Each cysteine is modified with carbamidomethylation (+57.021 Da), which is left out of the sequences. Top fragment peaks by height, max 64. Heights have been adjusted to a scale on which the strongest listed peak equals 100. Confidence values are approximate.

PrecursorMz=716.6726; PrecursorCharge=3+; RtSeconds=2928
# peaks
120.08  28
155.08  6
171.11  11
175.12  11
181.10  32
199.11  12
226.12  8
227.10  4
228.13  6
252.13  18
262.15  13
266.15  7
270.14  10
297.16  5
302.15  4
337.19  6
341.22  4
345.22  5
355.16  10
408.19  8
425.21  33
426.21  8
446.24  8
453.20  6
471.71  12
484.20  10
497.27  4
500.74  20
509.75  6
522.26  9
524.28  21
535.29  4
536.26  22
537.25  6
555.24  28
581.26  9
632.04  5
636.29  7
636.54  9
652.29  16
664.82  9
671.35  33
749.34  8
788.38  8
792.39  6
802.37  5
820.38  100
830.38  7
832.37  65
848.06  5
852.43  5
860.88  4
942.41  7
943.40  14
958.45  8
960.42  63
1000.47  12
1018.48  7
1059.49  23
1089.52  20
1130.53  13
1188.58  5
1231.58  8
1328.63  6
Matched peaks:
F immonium 120.08
int. PG 155.08
int. AV 171.11
y1 175.12
int. PT-H2O 181.10
int. PT 199.11
b3 226.12
int. EP 227.10
int. APT-H2O 252.13
y2 262.15
int. PPA 266.15
int. APT 270.14
b4 297.16
int. PGAE 355.16
b5-H2O 408.19
y3 425.21
int. EEPP 453.20
y7-H2O 2+ 471.71
int. PGAEE 484.20
y4 524.28
int. PPAPTA 535.29
b6 555.24
int. PGAEEP 581.26
b7 652.29
y11 2+ 664.82
y5 671.35
b8 749.34
y14-H2O 2+ 788.38
a9 792.39
b9-H2O 802.37
b9 820.38
y7-H2O 942.41
y7-NH3 943.40
y7 960.42
b11-H2O 1000.47
b11 1018.48
y8 1059.49
b12 1089.52
y9 1130.53
b13 1188.58
y10 1231.58
y11 1328.63
Possible peptides:
#1 APGAEEPPAPTAVQ(deam)CFVYSR, probability 98%
PTMs: deamidation on Q14 | Molecular formula: C95H142N24O31S | Bond coverage: 15 of 19 | Protein's organism: Homo sapiens | Precursor neutral mass: 2146.996 Da | Residues whose order the peaks leave open: A1-G3, Q14-C15

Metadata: organism=Homo sapiens. Digestion enzyme: trypsin. The data were collected using HCD fragmentation.